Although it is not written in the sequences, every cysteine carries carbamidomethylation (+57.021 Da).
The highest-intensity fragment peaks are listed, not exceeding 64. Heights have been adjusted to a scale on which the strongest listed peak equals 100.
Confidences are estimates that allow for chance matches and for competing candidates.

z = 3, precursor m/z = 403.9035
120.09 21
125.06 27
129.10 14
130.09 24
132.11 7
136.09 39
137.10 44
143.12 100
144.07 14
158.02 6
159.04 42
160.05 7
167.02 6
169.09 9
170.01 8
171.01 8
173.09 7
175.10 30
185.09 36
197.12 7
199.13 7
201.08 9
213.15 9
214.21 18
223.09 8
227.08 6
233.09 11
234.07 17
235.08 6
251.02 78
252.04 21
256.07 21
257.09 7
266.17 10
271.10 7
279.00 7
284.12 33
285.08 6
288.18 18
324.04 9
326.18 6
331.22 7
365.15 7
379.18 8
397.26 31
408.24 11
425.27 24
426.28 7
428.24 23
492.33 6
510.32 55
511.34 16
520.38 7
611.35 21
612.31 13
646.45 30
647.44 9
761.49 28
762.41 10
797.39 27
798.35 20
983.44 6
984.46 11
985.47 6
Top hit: GIDYDK[+8.0142]LIVR[+10.0083]
Posterior probability: 99%
Theoretical neutral mass: 1208.6884 Da; Precursor mass error: +0.2 ppm; Intensity explained: 38%; Organism: Homo sapiens; Stretches of unproven order: G1-I2, D3-Y4
Fragment matches: 136.09 is imm(Y); 143.12 is a2; 167.02 is y1-H2O; 185.09 is y1; 199.13 is y3++; 266.17 is y2-H2O; 284.12 is y2; 324.04 is y5++; 397.26 is y3; 492.33 is y4-H2O; 510.32 is y4; 511.34 is y4 isotope; 520.38 is y8++; 646.45 is y5; 647.44 is y5 isotope; 761.49 is y6; 762.41 is y6 isotope

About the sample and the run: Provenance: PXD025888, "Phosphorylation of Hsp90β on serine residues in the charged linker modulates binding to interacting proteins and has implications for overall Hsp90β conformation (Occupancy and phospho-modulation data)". The sample originates from Homo sapiens. Instrument: Orbitrap Fusion. Fragment tolerance: 0.5 m/z.